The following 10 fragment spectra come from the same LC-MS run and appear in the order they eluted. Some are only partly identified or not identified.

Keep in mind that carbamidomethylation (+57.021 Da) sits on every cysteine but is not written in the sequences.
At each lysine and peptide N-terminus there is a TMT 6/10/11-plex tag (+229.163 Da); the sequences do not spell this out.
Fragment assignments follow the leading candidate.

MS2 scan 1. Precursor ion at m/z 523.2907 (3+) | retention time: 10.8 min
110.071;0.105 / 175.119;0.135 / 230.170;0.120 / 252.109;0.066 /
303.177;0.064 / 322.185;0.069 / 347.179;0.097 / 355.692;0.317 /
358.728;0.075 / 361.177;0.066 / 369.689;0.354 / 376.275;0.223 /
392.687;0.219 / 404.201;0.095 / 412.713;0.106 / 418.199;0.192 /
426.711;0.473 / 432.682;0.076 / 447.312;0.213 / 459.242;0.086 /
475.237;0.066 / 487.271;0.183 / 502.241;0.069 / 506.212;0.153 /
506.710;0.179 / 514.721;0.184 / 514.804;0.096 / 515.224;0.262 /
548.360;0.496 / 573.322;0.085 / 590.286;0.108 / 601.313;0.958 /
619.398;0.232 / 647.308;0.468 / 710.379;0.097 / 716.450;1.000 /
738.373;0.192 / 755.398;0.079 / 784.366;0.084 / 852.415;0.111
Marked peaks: y1+ (376.28), y2+ (447.31), y3+ (548.36), y4+ (619.40), y5+ (716.45), y5++ (358.73), b3+ (487.27), b4+ (601.31), b5+ (738.37), b5++ (369.69), b6+ (852.42), b6++ (426.71), b7++ (475.24), b5-NH3++ (361.18), b6-NH3++ (418.20), b8-NH3++ (502.24), a4+ (573.32), a5+ (710.38), internal NH (252.11), immonium H (110.07), tag ion (230.17)
Matches: {"GAENHNPATAK": 0.99}
Monoisotopic mass: 1566.8520 Da
Share of listed intensity explained: 65%
Organism: Arabidopsis thaliana
Neutral mass: 1566.850 Da

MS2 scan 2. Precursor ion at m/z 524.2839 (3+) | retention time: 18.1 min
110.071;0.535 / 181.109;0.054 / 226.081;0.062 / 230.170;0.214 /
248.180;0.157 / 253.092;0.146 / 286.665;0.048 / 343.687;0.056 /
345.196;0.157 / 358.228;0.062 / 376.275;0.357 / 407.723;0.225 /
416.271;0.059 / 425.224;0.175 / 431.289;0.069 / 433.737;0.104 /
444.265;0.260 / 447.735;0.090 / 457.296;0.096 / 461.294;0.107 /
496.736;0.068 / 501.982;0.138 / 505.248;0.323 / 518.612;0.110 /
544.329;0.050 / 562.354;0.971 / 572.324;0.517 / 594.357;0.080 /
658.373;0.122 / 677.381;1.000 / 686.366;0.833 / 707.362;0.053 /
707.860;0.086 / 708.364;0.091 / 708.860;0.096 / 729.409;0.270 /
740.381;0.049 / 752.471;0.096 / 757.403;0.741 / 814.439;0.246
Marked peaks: y1+ (376.28), y2+ (562.35), y3+ (677.38), y4+ (814.44), y4++ (407.72), b1+ (345.20), b2+ (444.27), b3+ (572.32), b4+ (686.37), b5+ (757.40), b6++ (447.74), b7++ (505.25), b5-NH3+ (740.38), b7-NH3++ (496.74), a2+ (416.27), a3+ (544.33), a4+ (658.37), a5+ (729.41), precursor-NH3+++ (518.61), internal HD (253.09), immonium H (110.07), tag ion (230.17)
Matches: {"DVQNAHDWK": 0.99}
Monoisotopic mass: 1569.8305 Da
Share of listed intensity explained: 82%
Organism: Arabidopsis thaliana
Neutral mass: 1569.830 Da

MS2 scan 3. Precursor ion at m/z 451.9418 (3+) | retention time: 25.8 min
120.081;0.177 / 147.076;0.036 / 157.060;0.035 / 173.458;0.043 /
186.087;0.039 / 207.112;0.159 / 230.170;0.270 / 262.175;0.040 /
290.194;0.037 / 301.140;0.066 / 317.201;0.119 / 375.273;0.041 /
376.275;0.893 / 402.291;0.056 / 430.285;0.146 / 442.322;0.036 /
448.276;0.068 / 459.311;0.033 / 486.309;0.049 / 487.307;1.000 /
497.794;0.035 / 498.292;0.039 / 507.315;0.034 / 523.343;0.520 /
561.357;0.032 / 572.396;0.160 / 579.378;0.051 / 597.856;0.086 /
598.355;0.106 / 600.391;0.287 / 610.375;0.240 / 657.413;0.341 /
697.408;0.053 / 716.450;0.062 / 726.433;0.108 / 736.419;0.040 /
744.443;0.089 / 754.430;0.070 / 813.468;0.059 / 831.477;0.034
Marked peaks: y1+ (376.28), y2+ (523.34), y2++ (262.18), y3+ (610.38), y4+ (697.41), y5+ (754.43), b1+ (317.20), b2+ (430.29), b3+ (487.31), b4+ (600.39), b5+ (657.41), b6+ (744.44), b7+ (831.48), y5-H2O+ (736.42), b6-H2O+ (726.43), b7-H2O+ (813.47), a2+ (402.29), a3+ (459.31), a4+ (572.40), a6+ (716.45), immonium F (120.08), tag ion (230.17)
Matches: {"SLGLGSSFK": 0.99}
Monoisotopic mass: 1352.8069 Da
Share of listed intensity explained: 83%
Neutral mass: 1352.804 Da

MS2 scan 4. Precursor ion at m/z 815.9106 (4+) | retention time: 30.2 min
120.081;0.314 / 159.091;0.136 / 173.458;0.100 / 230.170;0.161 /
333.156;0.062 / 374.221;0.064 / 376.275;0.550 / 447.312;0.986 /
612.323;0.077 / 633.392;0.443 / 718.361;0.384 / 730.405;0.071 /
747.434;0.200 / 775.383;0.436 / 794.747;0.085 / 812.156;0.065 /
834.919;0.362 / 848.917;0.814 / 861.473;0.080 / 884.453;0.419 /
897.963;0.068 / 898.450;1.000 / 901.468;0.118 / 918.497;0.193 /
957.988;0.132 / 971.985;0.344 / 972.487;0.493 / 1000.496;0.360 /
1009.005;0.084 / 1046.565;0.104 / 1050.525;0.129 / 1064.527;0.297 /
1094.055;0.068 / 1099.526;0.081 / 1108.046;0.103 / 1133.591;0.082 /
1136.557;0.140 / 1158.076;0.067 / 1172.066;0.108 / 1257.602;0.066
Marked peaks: y1+ (376.28), y2+ (447.31), y3+ (633.39), y4+ (747.43), y5+ (861.47), y6+ (918.50), y8+ (1046.57), y9+ (1133.59), b2+ (374.22), b9++ (612.32), b11++ (718.36), b12++ (775.38), b13++ (848.92), b14++ (898.45), b15++ (971.99), b16++ (1000.50), b17++ (1064.53), b18++ (1108.05), b19++ (1136.56), b20++ (1172.07), b22++ (1257.60), y4-NH3+ (730.41), y6-NH3+ (901.47), b18-NH3++ (1099.53), internal FGQ (333.16), immonium F (120.08), immonium W (159.09), tag ion (230.17), b15++ M+1 (972.49)
Matches: {"SGPYGQTFRPDNFVFGQSGAGNNWAK": 0.99}
Monoisotopic mass: 3259.6205 Da
Share of listed intensity explained: 84%
Neutral mass: 3259.613 Da

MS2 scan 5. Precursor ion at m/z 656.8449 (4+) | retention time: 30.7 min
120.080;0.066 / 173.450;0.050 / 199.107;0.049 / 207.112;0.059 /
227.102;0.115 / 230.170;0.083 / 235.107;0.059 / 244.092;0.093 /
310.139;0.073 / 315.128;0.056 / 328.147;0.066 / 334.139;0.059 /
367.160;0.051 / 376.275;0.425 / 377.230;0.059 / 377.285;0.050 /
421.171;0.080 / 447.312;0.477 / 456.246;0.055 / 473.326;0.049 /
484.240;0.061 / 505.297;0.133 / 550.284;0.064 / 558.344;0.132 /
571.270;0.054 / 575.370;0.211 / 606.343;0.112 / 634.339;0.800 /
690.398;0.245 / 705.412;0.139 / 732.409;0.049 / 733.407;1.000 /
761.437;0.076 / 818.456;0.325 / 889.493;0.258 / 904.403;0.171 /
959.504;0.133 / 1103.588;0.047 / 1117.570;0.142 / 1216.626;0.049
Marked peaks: y1+ (376.28), y2+ (447.31), y3+ (575.37), y4+ (690.40), y5+ (761.44), y6+ (818.46), y7+ (889.49), y9+ (1103.59), b2+ (505.30), b3+ (634.34), b4+ (733.41), b6+ (959.50), b8+ (1117.57), y3-NH3+ (558.34), a3+ (606.34), a4+ (705.41), internal PE-CO (199.11), internal SF-CO (207.11), internal PE (227.10), internal SF (235.11), internal DQ (244.09), internal PET-H2O (310.14), internal ADQ (315.13), internal PET (328.15), internal FAD (334.14), internal SFAD (421.17), internal PETGV (484.24), internal PETGVS (571.27), immonium F (120.08), tag ion (230.17)
Matches: {"FQEVPETGVSFADVAGADQAK": 0.60, "FQEVPETGVTFGDVAGADQAK": 0.35}
Another sequence also explains some of the peaks.
Neutral mass: 2623.350 Da

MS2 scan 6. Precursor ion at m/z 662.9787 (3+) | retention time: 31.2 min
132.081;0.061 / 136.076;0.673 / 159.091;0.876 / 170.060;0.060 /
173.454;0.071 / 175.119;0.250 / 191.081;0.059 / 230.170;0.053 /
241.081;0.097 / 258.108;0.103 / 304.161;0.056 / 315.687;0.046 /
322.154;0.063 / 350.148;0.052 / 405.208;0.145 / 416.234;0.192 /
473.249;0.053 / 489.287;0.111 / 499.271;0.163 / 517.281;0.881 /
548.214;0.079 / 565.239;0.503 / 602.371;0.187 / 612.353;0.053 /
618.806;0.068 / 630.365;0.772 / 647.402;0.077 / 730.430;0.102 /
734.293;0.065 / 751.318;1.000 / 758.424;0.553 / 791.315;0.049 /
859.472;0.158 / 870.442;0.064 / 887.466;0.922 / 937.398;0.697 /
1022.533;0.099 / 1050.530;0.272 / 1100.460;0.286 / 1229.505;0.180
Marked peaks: y1+ (175.12), y2+ (304.16), y3+ (405.21), y4+ (565.24), y5+ (751.32), y6+ (937.40), y7+ (1100.46), y8+ (1229.51), b2+ (416.23), b3+ (517.28), b4+ (630.37), b5+ (758.42), b6+ (887.47), b7+ (1050.53), y4-NH3+ (548.21), y5-NH3+ (734.29), b3-H2O+ (499.27), b4-H2O+ (612.35), b6-NH3+ (870.44), a3+ (489.29), a4+ (602.37), a5+ (730.43), a6+ (859.47), a7+ (1022.53), internal QE (258.11), internal YW-CO (322.15), internal YW (350.15), immonium Y (136.08), immonium W (159.09), tag ion (230.17)
Matches: {"GETLQEYWWCTER": 0.99}
Monoisotopic mass: 1985.9145 Da
Share of listed intensity explained: 94%
Neutral mass: 1985.914 Da

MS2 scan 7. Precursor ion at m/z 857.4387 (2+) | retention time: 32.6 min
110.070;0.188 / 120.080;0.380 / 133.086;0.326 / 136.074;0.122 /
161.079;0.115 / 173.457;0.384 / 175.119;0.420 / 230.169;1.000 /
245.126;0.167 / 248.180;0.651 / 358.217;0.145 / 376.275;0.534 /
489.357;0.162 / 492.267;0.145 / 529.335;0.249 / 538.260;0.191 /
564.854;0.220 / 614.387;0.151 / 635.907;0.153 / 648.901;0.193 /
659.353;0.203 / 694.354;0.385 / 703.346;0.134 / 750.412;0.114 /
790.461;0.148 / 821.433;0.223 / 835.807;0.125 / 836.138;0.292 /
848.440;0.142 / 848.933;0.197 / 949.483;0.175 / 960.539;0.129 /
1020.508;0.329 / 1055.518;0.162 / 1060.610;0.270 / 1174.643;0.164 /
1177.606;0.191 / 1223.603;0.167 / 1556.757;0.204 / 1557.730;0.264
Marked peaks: y1+ (175.12), y6+ (694.35), y9+ (1055.52), b4+ (659.35), b7+ (1020.51), precursor-H2O++ (848.44), precursor-NH3++ (848.93), immonium F (120.08), tag ion (230.17)
Matches: {"QSVDVFDFVSGER": 0.90}
Monoisotopic mass: 1712.8573 Da
Share of listed intensity explained: 32%
Neutral mass: 1712.863 Da

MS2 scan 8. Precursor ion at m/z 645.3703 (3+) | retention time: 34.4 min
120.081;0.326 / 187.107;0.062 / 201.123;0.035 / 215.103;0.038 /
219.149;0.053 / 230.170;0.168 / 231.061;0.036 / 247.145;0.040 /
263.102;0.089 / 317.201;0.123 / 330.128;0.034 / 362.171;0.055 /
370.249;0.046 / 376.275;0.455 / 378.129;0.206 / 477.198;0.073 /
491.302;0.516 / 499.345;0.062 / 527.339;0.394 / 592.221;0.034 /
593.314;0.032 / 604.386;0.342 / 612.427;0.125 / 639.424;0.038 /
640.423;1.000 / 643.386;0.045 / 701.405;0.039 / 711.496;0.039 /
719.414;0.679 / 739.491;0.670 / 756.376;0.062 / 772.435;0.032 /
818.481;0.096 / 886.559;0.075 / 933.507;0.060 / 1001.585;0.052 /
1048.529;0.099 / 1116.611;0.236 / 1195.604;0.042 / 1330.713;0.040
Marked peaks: y1+ (376.28), y2+ (491.30), y3+ (604.39), y4+ (719.41), y5+ (818.48), y6+ (933.51), y7+ (1048.53), y8+ (1195.60), b1+ (317.20), b3+ (527.34), b4+ (640.42), b5+ (739.49), b6+ (886.56), b7+ (1001.59), b8+ (1116.61), b10+ (1330.71), y4-H2O+ (701.41), a3+ (499.35), a4+ (612.43), a5+ (711.50), internal DV-CO (187.11), internal DV (215.10), internal VF-CO (219.15), internal DD (231.06), internal VF (247.15), internal FD (263.10), internal DDV (330.13), internal VFD (362.17), internal FDD (378.13), internal VFDD (477.20), immonium F (120.08), tag ion (230.17)
Matches: {"SPIIVFDDVDIDK": 0.70, "SPLIVFDDVDLDK": 0.30}
The I/L forms fit the peaks equally well.
Neutral mass: 1933.089 Da

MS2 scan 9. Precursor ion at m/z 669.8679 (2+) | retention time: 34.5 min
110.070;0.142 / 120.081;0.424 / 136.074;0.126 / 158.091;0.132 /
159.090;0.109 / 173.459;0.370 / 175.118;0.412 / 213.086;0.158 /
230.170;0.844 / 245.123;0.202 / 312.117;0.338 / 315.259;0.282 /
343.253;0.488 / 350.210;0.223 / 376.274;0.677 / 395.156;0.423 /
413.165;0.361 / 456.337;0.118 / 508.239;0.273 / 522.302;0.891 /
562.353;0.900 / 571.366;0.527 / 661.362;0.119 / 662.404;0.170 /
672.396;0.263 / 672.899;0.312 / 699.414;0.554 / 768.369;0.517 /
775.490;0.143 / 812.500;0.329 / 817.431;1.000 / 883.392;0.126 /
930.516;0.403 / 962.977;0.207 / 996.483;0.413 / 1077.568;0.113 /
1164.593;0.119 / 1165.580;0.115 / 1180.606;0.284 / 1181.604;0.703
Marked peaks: y1+ (175.12), y4+ (522.30), y6+ (768.37), y7+ (883.39), y8+ (996.48), b1+ (343.25), b2+ (456.34), b3+ (571.37), b5+ (817.43), b6+ (930.52), b7+ (1077.57), y1-NH3+ (158.09), y2-NH3+ (245.12), a1+ (315.26), immonium F (120.08), tag ion (230.17)
Matches: {"ILDMDLFSR": 0.99}
Monoisotopic mass: 1337.7216 Da
Share of listed intensity explained: 48%
Neutral mass: 1337.721 Da

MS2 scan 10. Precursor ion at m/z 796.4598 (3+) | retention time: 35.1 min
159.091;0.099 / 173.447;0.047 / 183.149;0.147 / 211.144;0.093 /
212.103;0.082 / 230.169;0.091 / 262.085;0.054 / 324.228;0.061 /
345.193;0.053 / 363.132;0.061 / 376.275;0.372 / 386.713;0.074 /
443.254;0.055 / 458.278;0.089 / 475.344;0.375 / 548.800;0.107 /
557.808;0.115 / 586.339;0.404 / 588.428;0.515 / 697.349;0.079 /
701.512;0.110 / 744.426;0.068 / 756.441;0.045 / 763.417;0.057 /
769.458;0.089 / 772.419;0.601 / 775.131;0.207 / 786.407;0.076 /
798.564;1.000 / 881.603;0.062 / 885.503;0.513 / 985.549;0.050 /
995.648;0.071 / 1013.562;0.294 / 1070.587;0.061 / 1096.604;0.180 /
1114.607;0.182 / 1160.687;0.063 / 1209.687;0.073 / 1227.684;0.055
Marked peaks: y1+ (376.28), y2+ (475.34), y3+ (588.43), y4+ (701.51), y5+ (798.56), y8+ (1160.69), b1+ (345.19), b2+ (458.28), b3+ (586.34), b4+ (772.42), b5+ (885.50), b6+ (1013.56), b7+ (1114.61), b8+ (1227.68), y6-CH4SO+ (881.60), y7-CH4SO+ (995.65), b7-H2O+ (1096.60), b8-H2O+ (1209.69), a4+ (744.43), precursor-CH4SO+++ (775.13), internal PI-CO (183.15), internal PI (211.14), internal NM(+15.99) (262.09), internal PIL (324.23), internal TNM(+15.99) (363.13), immonium W (159.09), tag ion (230.17)
Matches: {"DIQWLQTITNM(+15.99)PILVK": 0.99}
Monoisotopic mass: 2386.3700 Da
Share of listed intensity explained: 86%
Neutral mass: 2386.358 Da

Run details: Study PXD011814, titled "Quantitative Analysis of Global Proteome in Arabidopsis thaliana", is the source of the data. Species: Arabidopsis thaliana. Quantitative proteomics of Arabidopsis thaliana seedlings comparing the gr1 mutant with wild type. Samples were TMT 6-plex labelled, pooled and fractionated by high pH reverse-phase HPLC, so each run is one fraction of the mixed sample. Sample details: material: seedling. The protease used was trypsin. Instrument = Q Exactive; fragmentation = HCD.